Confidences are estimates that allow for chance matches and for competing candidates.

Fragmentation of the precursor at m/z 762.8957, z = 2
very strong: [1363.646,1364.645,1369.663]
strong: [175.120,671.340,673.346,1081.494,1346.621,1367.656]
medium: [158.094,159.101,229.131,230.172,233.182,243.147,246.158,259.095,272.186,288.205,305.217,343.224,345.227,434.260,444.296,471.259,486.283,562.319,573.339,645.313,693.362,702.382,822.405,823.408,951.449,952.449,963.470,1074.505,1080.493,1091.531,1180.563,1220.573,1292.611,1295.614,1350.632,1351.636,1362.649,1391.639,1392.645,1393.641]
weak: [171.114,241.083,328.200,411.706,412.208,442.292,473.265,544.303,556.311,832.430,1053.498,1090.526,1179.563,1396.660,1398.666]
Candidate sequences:
#1 [TMTpro]-EQMEEEVVAR isolated at M+1 [high]
Modifications: a TMTpro tag on the N-terminus
Chemical formula: C57[13C]7H107N15[15N]2O23S
Explained intensity: 24%
Bond coverage: 9 of 9
Annotation:
y1-NH3	158.094
y1	175.120
y2-NH3	229.131
y2	246.158
tag ion	305.217
y3-NH3	328.200
y3	345.227
b1	434.260
y4	444.296
y5-NH3	556.311
b2	562.319
y5	573.339
b3	693.362
y6	702.382
b4	822.405
b4 iso1	823.408
b5	951.449
b6	1080.493
y9	1090.526
b7	1179.563
b7 iso1	1180.563
Likely co-fragmented peptide: [TMTpro]-EQM[Oxidation]NEELRR [z=2] - b5 952.449, y7 963.470, b6 1081.494, y8 1091.531

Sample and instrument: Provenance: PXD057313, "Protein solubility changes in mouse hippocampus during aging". Species: Mus musculus. Sample conditions: run type: fraction series; material: hippocampus; fraction: 8. The digesting enzyme was trypsin. Instrument: Orbitrap Exploris 480; fragmentation: HCD.